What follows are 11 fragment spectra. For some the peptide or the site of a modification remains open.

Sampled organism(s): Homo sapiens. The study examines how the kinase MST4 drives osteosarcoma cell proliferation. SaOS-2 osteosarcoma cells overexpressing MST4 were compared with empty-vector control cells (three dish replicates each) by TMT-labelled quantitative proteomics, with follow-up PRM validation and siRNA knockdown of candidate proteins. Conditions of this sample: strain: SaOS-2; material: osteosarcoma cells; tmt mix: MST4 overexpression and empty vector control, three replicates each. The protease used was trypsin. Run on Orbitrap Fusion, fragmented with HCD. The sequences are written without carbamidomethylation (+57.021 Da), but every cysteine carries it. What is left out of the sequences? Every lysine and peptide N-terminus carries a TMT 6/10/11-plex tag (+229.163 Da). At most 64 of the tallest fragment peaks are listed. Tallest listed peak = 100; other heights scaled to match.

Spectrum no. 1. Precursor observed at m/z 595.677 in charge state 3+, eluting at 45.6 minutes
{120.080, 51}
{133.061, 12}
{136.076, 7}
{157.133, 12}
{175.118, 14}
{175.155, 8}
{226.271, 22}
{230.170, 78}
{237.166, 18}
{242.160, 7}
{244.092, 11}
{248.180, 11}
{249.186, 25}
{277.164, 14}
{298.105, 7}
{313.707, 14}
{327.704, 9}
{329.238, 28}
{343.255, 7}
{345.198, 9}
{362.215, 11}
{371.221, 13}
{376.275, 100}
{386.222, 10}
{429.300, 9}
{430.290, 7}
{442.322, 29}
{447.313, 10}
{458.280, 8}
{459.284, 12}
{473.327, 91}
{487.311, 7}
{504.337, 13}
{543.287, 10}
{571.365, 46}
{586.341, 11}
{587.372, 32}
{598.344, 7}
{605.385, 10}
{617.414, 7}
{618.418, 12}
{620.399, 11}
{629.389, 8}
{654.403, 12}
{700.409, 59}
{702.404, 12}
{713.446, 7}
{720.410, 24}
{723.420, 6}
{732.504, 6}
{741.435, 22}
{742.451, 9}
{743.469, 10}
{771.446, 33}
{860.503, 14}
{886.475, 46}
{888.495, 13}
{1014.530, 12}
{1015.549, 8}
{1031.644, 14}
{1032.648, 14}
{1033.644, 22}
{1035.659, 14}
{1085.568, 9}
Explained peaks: 376.275 y1+; 473.327 y2+; 237.166 y2++; 587.372 y3+; 329.238 b1+; 442.322 b2+; 571.365 b3+; 700.409 b4+; 771.446 b5+; 886.475 b6+; 1014.530 b7+; 1085.568 b8+; 244.092 int. N[Deamidated]Q; 230.170 intact tag
First choice: VLEEAN[Deamidated]QAINPK, 99%
Mods: deamidation on N6
Observed mass: 1784.009 Da

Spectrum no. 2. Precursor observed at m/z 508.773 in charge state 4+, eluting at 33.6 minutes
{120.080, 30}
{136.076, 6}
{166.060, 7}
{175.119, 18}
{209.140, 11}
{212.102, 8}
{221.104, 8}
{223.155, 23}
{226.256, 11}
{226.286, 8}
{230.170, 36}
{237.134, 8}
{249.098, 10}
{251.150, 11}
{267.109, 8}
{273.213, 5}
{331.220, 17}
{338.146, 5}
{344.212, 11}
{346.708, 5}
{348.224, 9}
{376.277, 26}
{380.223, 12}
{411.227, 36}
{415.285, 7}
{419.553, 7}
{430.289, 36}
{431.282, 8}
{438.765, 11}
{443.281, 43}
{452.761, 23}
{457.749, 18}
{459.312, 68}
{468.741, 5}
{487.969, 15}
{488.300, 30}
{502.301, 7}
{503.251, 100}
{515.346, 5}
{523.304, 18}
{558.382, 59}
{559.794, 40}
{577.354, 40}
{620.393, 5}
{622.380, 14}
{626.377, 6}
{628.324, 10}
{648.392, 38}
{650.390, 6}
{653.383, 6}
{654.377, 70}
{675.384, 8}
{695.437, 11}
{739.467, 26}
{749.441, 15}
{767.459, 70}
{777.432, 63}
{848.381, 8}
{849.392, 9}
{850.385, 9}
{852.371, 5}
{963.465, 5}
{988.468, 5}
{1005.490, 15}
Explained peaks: 175.119 y1+; 346.708 y3++; 411.227 y4++; 468.741 y5++; 1005.490 y6+; 503.251 y6++; 559.794 y7++; 628.324 y8++; 331.220 b1+; 430.289 b2+; 577.354 b3+; 648.392 b4+; 777.432 b5+; 457.749 b6++; 515.346 y2-NH3+; 675.384 y3-NH3+; 988.468 y6-NH3+; 620.393 a4+; 749.441 a5+; 338.146 int. AEH; 120.080 imm(F); 230.170 intact tag
First choice: TVFAEHIS[Dehydrated]DECKR, 80%; alternatively TVFAEHISD[Dehydrated]ECKR, 5%
Observed mass: 2031.063 Da

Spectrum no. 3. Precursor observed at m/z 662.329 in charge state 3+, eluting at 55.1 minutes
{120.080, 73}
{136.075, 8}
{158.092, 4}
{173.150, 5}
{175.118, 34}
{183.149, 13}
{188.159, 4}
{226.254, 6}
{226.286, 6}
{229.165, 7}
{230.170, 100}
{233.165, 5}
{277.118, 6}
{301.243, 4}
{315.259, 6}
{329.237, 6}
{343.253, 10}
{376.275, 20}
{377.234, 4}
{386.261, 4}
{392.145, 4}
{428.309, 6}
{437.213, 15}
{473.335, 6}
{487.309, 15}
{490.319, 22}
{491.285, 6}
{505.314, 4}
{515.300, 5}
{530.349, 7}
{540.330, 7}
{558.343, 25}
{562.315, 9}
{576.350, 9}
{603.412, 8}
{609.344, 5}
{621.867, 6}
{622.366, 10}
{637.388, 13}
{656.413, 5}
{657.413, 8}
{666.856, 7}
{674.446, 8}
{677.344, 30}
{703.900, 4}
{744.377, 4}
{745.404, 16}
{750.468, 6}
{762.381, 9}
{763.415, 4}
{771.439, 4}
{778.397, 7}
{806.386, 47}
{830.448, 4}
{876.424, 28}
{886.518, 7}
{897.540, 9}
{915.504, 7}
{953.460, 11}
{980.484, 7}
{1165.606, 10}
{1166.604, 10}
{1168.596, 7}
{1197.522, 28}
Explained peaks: nothing assigned
First choice: no confident match
Observed mass: 1983.965 Da

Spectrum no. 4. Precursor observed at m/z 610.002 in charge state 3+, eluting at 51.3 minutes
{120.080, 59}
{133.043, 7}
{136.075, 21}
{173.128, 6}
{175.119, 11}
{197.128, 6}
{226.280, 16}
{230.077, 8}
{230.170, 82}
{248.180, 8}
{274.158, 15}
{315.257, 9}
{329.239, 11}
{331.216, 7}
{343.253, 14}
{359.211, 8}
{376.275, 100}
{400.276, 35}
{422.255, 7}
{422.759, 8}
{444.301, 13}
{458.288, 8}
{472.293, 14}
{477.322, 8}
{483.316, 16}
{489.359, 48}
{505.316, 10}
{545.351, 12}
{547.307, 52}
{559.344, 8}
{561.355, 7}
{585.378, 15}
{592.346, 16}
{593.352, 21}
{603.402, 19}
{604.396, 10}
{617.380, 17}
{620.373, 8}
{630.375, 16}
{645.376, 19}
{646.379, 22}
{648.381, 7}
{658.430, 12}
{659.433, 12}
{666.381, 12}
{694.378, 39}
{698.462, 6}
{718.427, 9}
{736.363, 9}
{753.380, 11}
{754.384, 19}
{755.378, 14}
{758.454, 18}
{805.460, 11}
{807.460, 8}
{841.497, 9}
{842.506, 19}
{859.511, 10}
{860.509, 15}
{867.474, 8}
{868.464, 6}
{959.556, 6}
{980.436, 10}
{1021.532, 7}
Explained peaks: 376.275 y1+; 489.359 y2+; 603.402 y3+; 718.427 y4+; 805.460 y5+; 1021.532 y7+; 329.239 b1+; 400.276 b2+; 547.307 b3+; 694.378 b4+; 807.460 b5+; 666.381 a4+; 120.080 imm(F); 230.170 intact tag
First choice: VAM[Oxidation]FLTDSN[Deamidated]NIK, 75%; alternatively VAM[Oxidation]FLTDSNN[Deamidated]IK, 25%
Observed mass: 1826.984 Da

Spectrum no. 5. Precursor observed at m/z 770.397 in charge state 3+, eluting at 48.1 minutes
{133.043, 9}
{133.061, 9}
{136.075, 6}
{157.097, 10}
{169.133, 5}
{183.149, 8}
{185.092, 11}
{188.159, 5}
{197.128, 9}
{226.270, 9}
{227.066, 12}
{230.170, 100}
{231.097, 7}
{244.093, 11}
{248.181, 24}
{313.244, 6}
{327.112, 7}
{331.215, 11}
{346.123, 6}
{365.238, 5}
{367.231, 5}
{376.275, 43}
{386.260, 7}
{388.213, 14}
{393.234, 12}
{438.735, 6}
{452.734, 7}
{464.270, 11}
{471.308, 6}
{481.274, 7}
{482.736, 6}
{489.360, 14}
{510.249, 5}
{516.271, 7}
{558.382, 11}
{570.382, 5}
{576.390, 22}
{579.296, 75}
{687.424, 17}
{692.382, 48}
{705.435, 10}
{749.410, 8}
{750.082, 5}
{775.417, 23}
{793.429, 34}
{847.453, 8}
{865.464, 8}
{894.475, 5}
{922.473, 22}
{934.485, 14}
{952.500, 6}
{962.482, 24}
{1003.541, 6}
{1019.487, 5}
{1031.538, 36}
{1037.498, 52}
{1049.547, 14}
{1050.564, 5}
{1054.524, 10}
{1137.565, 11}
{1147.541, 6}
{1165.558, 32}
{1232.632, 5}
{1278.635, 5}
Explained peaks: nothing assigned
First choice: unknown
Observed mass: 2308.169 Da

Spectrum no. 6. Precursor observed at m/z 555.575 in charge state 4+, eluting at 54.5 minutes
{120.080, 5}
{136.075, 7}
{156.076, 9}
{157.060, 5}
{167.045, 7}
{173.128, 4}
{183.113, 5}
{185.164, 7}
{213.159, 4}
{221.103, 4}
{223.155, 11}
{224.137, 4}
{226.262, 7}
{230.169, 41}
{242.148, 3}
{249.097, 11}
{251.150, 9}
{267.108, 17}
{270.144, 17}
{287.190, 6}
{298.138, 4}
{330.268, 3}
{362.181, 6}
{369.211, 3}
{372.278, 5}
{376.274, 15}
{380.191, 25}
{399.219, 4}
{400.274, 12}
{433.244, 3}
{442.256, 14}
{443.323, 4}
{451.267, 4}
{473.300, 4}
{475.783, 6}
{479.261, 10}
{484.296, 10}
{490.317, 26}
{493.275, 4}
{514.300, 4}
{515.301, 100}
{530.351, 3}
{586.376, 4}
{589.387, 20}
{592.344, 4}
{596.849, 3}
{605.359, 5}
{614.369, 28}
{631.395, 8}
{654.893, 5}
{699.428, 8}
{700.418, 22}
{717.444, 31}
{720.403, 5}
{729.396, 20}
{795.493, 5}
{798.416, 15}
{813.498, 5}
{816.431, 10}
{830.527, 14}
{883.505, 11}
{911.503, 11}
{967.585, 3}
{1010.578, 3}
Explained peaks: 376.274 y1+; 490.317 y2+; 589.387 y3+; 717.444 y4+; 830.527 y5+; 967.585 y6+; 484.296 y6++; 605.359 y8++; 654.893 y9++; 287.190 b1+; 400.274 b2+; 515.301 b3+; 614.369 b4+; 729.396 b5+; 798.416 b6+; 911.503 b7+; 1010.578 b8+; 699.428 y4-H2O+; 700.418 y4-NH3+; 813.498 y5-NH3+; 475.783 y6-NH3++; 596.849 y8-NH3++; 372.278 a2+; 586.376 a4+; 883.505 a7+; 183.113 int. S[Dehydrated]L; 185.164 int. LV-CO; 213.159 int. LV; 223.155 int. HI-CO; 242.148 int. IQ; 249.097 int. EH-H2O; 251.150 int. HI; 267.108 int. EH; 298.138 int. DS[Dehydrated]L; 362.181 int. IEH-H2O; 380.191 int. IEH; 479.261 int. VIEH; 493.275 int. IEHI; 230.169 intact tag
First choice: GLDVDS[Dehydrated]LVIEHIQVNK, 75%
Observed mass: 2218.271 Da

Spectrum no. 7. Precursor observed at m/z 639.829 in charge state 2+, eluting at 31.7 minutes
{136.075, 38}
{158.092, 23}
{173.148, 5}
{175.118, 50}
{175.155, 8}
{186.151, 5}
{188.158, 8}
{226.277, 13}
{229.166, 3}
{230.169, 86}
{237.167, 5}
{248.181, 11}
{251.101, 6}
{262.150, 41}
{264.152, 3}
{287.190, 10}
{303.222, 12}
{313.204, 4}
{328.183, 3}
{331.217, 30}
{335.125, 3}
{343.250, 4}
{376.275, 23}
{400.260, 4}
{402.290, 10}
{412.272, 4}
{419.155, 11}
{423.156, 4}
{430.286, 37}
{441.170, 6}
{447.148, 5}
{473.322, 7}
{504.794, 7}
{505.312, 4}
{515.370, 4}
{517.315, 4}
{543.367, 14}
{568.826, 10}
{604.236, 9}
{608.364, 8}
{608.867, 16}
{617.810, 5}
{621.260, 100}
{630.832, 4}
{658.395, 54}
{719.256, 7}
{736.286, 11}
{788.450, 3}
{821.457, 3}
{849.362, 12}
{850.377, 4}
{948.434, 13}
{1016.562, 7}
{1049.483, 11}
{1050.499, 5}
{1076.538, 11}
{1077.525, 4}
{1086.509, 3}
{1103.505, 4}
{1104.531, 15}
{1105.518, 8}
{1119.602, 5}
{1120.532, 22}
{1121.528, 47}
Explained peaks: 175.118 y1+; 621.260 y5+; 736.286 y6+; 849.362 y7+; 948.434 y8+; 331.217 b1+; 430.286 b2+; 543.367 b3+; 658.395 b4+; 821.457 b5+; 1104.531 b8+; 158.092 y1-NH3+; 441.170 y4-NH3+; 604.236 y5-NH3+; 719.256 y6-NH3+; 412.272 b2-H2O+; 303.222 a1+; 402.290 a2+; 515.370 a3+; 1076.538 a8+; 328.183 int. VID; 447.148 int. YN[Ammonia-loss]GE; 136.075 imm(Y); 230.169 intact tag
First choice: TVIDYN[Ammonia-loss]GER, 70%
Observed mass: 1277.643 Da

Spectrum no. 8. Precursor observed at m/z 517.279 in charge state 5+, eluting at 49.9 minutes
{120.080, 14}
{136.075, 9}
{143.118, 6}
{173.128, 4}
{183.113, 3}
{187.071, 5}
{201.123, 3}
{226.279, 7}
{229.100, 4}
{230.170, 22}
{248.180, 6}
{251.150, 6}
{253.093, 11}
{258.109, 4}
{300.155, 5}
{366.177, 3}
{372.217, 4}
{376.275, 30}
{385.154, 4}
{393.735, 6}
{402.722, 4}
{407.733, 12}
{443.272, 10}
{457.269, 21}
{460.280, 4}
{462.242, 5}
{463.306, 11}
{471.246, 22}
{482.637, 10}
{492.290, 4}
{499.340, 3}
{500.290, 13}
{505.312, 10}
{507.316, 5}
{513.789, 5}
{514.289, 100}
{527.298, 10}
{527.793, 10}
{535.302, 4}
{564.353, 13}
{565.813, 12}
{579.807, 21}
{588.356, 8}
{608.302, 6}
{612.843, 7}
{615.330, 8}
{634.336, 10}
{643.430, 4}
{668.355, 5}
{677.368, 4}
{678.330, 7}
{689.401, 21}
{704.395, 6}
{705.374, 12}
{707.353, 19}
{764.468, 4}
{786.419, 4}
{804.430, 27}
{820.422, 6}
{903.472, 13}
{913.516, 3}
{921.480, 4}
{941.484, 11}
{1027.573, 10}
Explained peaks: 376.275 y1+; 588.356 y3+; 689.401 y4+; 804.430 y5+; 402.722 y5++; 941.484 y6+; 471.246 y6++; 527.793 y7++; 612.843 y9++; 677.368 y10++; 372.217 b4++; 407.733 b5++; 913.516 b6+; 457.269 b6++; 1027.573 b7+; 514.289 b7++; 579.807 b8++; 615.330 b9++; 786.419 y5-H2O+; 462.242 y6-H2O++; 668.355 y10-H2O++; 187.071 int. EG; 251.150 int. IH; 253.093 int. HD; 258.109 int. AEG; 300.155 int. VEA; 366.177 int. IHD; 230.170 intact tag
First choice: ERVEAVNMAEGIIHDTET[Dehydrated]K, 50%; alternatively ERVEAVNMAEGIIHDT[Dehydrated]ETK, 25%; alternatively ERVEAVNMAEGIIHDTE[Dehydrated]TK, 15%
Observed mass: 2581.359 Da

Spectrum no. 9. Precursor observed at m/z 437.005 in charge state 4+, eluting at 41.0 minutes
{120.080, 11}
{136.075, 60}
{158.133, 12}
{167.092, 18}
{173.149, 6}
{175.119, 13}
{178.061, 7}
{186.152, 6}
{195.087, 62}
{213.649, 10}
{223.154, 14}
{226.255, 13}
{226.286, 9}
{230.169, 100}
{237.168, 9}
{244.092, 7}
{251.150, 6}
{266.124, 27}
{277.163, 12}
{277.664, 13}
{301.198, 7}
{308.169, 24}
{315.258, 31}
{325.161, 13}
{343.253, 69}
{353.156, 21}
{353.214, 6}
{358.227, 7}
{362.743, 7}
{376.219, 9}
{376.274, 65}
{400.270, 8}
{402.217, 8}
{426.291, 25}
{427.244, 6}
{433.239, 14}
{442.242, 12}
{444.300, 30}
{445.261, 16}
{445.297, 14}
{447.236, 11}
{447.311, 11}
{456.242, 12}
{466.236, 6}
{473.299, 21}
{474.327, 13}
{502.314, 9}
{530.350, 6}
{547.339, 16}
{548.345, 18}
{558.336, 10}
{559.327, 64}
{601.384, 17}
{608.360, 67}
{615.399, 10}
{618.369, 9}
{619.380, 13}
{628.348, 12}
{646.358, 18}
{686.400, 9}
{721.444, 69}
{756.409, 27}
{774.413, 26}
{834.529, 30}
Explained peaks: 376.274 y1+; 445.297 y2+; 223.154 y2++; 608.360 y3+; 721.444 y4+; 834.529 y5+; 343.253 b1+; 444.300 b2+; 559.327 b3+; 646.358 b4+; 774.413 b6+; 456.242 b7++; 426.291 b2-H2O+; 628.348 b4-H2O+; 756.409 b6-H2O+; 447.236 b7-H2O++; 315.258 a1+; 618.369 a4+; 167.092 int. GH-CO; 195.087 int. GH; 251.150 int. HI; 266.124 int. AGH; 308.169 int. GHI; 353.156 int. SAGH; 136.075 imm(Y); 230.169 intact tag
First choice: ITDSAGHILYS[Dehydrated]K, 90%
Mods: dehydration on S11
Observed mass: 1743.991 Da

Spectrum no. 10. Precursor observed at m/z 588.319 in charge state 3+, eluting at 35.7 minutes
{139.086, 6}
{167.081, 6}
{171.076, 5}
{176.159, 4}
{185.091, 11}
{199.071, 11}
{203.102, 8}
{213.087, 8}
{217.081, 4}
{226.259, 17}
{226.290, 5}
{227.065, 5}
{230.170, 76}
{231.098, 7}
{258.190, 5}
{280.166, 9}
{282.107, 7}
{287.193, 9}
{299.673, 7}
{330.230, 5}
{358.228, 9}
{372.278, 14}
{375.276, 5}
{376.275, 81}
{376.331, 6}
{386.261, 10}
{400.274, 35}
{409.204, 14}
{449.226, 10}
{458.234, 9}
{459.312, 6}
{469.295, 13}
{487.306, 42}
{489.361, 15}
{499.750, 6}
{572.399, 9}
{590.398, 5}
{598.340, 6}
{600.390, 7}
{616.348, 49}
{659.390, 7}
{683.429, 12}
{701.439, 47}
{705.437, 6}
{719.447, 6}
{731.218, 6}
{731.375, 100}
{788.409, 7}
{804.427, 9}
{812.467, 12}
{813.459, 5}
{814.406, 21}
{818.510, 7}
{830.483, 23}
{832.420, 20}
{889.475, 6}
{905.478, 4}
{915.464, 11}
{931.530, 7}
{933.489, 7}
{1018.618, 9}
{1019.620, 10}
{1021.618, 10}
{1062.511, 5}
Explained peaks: 376.275 y1+; 489.361 y2+; 572.399 y3+; 701.439 y4+; 830.483 y5+; 931.530 y6+; 287.193 b1+; 400.274 b2+; 487.306 b3+; 616.348 b4+; 731.375 b5+; 832.420 b6+; 1062.511 b8+; 683.429 y4-H2O+; 812.467 y5-H2O+; 813.459 y5-NH3+; 469.295 b3-H2O+; 598.340 b4-H2O+; 814.406 b6-H2O+; 915.464 b7-H2O+; 372.278 a2+; 459.312 a3+; 804.427 a6+; 185.091 int. ET[Dehydrated]-CO; 199.071 int. SE-H2O; 203.102 int. TT; 213.087 int. ET[Dehydrated]; 217.081 int. SE; 231.098 int. TE; 230.170 intact tag
First choice: GLSEDTTEET[Dehydrated]LK, 60%; alternatively GLSEDTTEE[Dehydrated]TLK, 25%
Observed mass: 1761.935 Da

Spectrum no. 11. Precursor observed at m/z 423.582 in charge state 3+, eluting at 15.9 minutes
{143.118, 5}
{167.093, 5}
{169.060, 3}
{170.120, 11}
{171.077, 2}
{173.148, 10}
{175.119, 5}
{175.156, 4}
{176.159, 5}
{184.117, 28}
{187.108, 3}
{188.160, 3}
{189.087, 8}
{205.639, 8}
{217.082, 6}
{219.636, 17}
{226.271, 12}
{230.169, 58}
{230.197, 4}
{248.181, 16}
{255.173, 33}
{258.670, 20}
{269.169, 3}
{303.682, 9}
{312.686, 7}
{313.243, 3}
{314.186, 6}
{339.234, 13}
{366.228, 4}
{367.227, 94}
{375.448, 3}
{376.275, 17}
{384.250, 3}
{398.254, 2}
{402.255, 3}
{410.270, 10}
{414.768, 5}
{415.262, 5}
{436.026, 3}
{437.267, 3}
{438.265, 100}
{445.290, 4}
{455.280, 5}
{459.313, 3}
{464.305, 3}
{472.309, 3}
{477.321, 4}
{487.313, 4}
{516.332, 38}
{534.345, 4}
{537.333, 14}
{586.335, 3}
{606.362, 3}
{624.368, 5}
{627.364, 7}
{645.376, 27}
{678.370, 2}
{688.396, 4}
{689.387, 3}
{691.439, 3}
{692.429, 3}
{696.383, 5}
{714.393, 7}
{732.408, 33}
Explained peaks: nothing assigned
First choice: unassigned
Observed mass: 1267.724 Da